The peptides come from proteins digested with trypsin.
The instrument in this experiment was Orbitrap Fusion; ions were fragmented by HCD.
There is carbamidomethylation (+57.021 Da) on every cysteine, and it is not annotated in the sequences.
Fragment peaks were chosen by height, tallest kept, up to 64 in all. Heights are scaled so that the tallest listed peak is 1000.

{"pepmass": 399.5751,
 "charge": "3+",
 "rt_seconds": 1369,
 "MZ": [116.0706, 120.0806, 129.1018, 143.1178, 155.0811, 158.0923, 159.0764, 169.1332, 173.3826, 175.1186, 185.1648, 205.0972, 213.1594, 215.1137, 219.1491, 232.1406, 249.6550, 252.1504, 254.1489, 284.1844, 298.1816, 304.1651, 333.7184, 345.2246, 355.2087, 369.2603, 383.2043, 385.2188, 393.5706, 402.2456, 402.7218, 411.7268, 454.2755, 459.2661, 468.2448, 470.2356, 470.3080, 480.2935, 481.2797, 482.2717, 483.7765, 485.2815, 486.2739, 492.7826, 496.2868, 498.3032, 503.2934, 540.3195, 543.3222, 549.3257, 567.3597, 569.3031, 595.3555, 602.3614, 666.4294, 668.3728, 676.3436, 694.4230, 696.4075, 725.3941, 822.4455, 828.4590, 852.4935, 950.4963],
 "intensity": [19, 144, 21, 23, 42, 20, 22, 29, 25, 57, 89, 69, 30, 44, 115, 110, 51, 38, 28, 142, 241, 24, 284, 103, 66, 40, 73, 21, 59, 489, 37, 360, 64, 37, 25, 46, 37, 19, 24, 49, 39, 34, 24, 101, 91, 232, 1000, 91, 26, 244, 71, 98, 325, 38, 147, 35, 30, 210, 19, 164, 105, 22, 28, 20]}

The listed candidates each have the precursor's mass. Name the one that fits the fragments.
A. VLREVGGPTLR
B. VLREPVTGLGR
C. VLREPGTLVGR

Best fit: B
How many b and y ions does each candidate match? 9 for A, 18 for B and 12 for C.

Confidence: secure
Peak labels: [(503.2934, "y5"), (402.2456, "y4"), (595.3555, "b5"), (549.3257, "y10^2"), (298.1816, "b5^2"), (498.3032, "b4"), (694.4230, "b6"), (666.4294, "a6"), (232.1406, "y2"), (345.2246, "y3"), (492.7826, "y9^2"), (496.2868, "int. LREP"), (540.3195, "y10-18^2"), (185.1648, "a2"), (383.2043, "int. REP"), (567.3597, "a5"), (393.5706, "precursor-18^3"), (175.1186, "y1"), (249.6550, "b4^2"), (482.2717, "int. REPV"), (215.1137, "y2-17"), (369.2603, "b3"), (483.7765, "y9-18^2"), (252.1504, "y5^2"), (602.3614, "y6"), (470.3080, "a4"), (485.2815, "y5-18"), (213.1594, "b2"), (852.4935, "b8"), (481.2797, "b4-17"), (828.4590, "y8"), (159.0764, "int. TG"), (385.2188, "y4-17"), (158.0923, "y1-17"), (480.2935, "b4-18")]